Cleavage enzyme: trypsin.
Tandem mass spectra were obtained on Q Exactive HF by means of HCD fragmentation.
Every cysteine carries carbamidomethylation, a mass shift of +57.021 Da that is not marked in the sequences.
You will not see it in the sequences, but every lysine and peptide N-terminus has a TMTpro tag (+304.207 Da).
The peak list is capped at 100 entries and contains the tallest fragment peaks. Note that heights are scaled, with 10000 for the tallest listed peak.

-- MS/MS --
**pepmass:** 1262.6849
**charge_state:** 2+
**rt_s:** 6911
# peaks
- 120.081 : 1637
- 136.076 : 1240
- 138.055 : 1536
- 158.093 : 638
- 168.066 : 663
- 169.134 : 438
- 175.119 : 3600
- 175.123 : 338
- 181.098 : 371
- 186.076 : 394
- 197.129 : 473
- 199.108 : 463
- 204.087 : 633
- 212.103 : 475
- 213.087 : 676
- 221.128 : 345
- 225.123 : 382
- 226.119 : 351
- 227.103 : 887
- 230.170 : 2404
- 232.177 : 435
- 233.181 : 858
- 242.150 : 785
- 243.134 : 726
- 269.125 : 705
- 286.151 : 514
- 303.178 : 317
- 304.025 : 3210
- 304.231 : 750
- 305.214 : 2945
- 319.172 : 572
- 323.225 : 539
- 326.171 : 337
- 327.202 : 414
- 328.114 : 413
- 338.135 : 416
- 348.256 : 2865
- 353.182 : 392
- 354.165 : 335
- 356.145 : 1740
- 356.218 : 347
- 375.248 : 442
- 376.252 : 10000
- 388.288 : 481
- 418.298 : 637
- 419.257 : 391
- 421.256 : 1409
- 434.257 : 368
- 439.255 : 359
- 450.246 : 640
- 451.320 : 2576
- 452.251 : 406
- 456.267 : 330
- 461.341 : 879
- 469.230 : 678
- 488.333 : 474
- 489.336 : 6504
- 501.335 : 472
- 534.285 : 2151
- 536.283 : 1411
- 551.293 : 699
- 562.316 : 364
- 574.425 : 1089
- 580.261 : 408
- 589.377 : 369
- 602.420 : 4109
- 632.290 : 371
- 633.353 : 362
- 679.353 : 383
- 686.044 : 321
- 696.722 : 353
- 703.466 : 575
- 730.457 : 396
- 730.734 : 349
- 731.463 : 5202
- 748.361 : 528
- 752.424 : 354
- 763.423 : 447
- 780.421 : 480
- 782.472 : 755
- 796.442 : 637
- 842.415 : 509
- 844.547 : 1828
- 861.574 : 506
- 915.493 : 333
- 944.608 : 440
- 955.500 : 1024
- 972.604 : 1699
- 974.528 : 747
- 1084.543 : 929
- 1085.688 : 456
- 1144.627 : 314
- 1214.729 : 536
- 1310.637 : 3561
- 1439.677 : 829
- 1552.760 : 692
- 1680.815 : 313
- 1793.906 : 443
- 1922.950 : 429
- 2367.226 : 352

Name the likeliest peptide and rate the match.
1. ALLELQLEPEELYQTFQR - confident, 99%

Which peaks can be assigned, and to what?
{"120.08": "F immonium", "136.08": "Y immonium", "158.09": "y1-NH3", "175.12": "y1", "199.11": "EP-CO internal", "225.12": "LE-H2O internal", "227.10": "EP internal", "242.15": "LQ internal", "243.13": "LE internal", "286.15": "y2-NH3", "303.18": "y2", "305.21": "whole tag", "338.14": "EPE-H2O internal", "348.26": "a1", "356.15": "EPE internal", "356.22": "LLE internal", "376.25": "b1", "450.25": "y3", "461.34": "a2", "469.23": "LEPE internal", "489.34": "b2", "551.29": "y4", "574.43": "a3", "602.42": "b3", "632.29": "PEELY internal", "679.35": "y5", "703.47": "a4", "731.46": "b4", "842.42": "y6", "844.55": "b5", "944.61": "a6", "955.50": "y7", "972.60": "b6", "1084.54": "y8", "1085.69": "b7", "1214.73": "b8", "1310.64": "y10", "1439.68": "y11", "1552.76": "y12", "1680.82": "y13", "1793.91": "y14", "1922.95": "y15"}

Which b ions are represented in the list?
b1, b2, b3, b4, b5, b6, b7 and b8.

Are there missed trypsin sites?
Missed sites: 0.